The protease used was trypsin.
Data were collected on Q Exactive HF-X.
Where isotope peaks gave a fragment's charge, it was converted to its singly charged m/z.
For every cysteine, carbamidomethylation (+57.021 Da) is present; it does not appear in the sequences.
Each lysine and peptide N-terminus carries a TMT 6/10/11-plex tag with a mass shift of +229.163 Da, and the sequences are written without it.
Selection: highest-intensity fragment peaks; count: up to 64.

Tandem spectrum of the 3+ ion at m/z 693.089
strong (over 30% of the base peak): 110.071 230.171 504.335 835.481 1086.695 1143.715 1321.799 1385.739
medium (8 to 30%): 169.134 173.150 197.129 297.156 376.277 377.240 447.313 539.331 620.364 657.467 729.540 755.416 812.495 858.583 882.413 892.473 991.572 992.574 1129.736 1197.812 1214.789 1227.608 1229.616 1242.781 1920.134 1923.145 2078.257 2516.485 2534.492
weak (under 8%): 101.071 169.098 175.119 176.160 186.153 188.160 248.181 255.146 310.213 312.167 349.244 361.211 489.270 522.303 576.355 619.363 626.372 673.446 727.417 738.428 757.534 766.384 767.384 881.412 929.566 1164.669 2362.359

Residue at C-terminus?
It is arginine (R).

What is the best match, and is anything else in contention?
AKVTLN(deam)GVPAQPLGPR
Est. probability: 0.98

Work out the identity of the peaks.
101.071 → immonium Q
175.119 → y1
230.171 → cleaved tag
255.146 → y2-NH3
297.156 → internal PAQ
312.167 → y3-NH3
522.303 → y5-NH3
539.331 → y5
729.540 → a3
738.428 → y7
757.534 → b3
835.481 → y8
858.583 → b4
991.572 → y10
1086.695 → b6
1143.715 → b7
1214.789 → a8
1242.781 → b8

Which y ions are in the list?
y1, y5, y7, y8 and y10.

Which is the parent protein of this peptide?
Intercellular adhesion molecule 1 (ICAM1, P05362), residues 338 to 353.

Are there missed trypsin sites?
1, located after K2.

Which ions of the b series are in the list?
b3, b4, b6, b7 and b8.